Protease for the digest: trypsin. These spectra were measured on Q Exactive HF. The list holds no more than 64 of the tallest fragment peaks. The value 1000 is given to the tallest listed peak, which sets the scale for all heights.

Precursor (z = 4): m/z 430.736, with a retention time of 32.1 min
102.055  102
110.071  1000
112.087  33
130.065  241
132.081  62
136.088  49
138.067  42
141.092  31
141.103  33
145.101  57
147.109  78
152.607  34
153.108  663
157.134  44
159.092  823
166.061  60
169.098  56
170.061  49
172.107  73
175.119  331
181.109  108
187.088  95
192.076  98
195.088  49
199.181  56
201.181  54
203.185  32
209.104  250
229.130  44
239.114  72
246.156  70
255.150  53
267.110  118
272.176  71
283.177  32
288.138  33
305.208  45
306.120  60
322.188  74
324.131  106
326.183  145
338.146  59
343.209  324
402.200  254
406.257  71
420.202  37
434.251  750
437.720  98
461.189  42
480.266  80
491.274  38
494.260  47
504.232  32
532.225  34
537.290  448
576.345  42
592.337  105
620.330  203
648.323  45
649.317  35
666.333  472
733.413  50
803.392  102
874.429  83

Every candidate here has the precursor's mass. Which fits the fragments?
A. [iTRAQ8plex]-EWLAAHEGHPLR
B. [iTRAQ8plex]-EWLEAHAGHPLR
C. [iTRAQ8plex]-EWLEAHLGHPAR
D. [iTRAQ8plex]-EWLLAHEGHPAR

Option D: [iTRAQ8plex]-EWLLAHEGHPAR. The number of matched b and y ions is 5 for A, 5 for B, 10 for C and 15 for D.

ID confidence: 99%
What each peak is:
- 102.055: immonium E
- 110.071: immonium H
- 112.087: immonium R-NH3
- 141.103: int PA-CO
- 159.092: immonium W
- 169.098: int PA
- 172.107: y3++
- 175.119: y1+
- 181.109: int AH-CO
- 195.088: int GH
- 209.104: int AH
- 229.130: y2-NH3+
- 239.114: int HE-CO
- 246.156: y2+
- 267.110: int HE
- 306.120: int HEG-H2O
- 322.188: int LAH
- 324.131: int HEG
- 326.183: y3-NH3+
- 338.146: int AHE
- 343.209: y3+
- 402.200: y7++
- 406.257: a1+
- 434.251: b1+
- 437.720: y8++
- 461.189: int HEGH
- 480.266: y4+
- 494.260: y9++
- 537.290: y5+
- 592.337: a2+
- 620.330: b2+
- 648.323: y6-H2O+
- 666.333: y6+
- 733.413: b3+
- 803.392: y7+
- 874.429: y8+